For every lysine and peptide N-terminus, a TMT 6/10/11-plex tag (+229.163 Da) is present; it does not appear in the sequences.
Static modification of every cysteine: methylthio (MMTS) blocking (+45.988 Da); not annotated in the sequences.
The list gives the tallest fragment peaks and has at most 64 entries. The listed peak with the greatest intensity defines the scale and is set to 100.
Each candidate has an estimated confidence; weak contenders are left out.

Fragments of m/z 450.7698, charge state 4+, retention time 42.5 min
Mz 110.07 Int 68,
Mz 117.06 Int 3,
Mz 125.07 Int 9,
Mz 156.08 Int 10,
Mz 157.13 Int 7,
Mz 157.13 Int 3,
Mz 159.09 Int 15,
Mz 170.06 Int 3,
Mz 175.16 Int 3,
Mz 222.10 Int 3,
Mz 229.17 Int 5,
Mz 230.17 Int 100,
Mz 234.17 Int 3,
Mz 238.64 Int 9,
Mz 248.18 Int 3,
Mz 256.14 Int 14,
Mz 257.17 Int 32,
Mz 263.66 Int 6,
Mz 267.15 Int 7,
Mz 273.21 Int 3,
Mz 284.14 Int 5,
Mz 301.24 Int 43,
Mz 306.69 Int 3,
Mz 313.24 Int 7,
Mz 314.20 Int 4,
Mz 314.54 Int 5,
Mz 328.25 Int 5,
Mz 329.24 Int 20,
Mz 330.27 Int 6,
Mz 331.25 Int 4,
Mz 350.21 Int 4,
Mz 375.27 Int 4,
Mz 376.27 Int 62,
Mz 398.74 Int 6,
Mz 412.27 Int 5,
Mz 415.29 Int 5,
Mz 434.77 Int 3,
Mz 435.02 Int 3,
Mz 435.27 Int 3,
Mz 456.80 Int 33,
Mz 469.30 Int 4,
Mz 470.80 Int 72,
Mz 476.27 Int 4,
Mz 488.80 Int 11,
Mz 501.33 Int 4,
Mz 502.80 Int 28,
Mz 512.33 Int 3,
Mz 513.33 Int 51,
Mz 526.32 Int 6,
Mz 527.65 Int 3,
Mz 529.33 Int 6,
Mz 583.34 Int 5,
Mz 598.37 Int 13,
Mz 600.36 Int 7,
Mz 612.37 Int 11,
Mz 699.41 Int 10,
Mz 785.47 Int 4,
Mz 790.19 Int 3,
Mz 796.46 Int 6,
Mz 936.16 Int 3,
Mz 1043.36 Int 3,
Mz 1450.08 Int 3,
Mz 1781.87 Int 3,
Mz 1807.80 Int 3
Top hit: VM[+15.9949]GGGKPWHK
Confidence in the match: 0.99
Molecular formula: C74[13C]12H137N18[15N]3O18S; Calculated mass: 1799.0485 Da; Species: Oryctolagus cuniculus; Observed mass: 1799.050 Da; Order not fixed by the main ion series: G3-K6
Assignments: {"110.07": "H immonium", "159.09": "W immonium", "230.17": "cleaved tag", "256.14": "internal-PW-CO", "257.17": "y(2)++", "284.14": "internal-PW", "301.24": "a(1)", "329.24": "b(1)", "350.21": "y(3)++", "376.27": "y(1)", "398.74": "y(4)++", "412.27": "b(2)-CH4SO", "415.29": "internal-GK", "434.77": "p-CH4SO++++", "435.02": "p-CH4SO++++ 13C", "435.27": "p-CH4SO++++ 13C2", "469.30": "b(3)-CH4SO", "476.27": "b(2)", "502.80": "b(6)++", "513.33": "y(2)", "526.32": "b(4)-CH4SO", "529.33": "internal-GGGK", "583.34": "b(5)-CH4SO", "699.41": "y(3)", "796.46": "y(4)"}

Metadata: Taxonomy: Oryctolagus cuniculus. Sample details: strain: New Zealand White; material: left ventricular myocardium; tmt channels: daunorubicin-treated and saline control, 3 animals each. Protein digestion was performed with trypsin. Precursors were fragmented using HCD; instrument: Q Exactive.